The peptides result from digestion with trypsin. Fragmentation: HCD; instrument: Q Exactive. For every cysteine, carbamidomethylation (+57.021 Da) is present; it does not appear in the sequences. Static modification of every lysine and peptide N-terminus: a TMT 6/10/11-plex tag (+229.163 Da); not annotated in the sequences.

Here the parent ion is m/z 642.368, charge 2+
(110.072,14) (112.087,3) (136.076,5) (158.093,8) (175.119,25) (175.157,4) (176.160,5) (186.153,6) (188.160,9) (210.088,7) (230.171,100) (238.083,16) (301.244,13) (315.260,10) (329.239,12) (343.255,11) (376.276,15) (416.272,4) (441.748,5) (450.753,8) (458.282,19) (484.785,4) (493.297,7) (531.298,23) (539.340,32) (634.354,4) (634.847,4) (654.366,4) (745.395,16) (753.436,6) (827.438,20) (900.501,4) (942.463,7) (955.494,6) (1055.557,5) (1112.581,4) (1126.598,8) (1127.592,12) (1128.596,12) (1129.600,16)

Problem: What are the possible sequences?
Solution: {"VVSDDYK": "highly likely, 90%"}

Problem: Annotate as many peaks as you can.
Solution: [(136.076, "immonium Y"), (230.171, "cleaved tag"), (301.244, "a1"), (329.239, "b1"), (376.276, "y1"), (539.340, "y2"), (654.366, "y3"), (745.395, "b5"), (955.494, "y6")]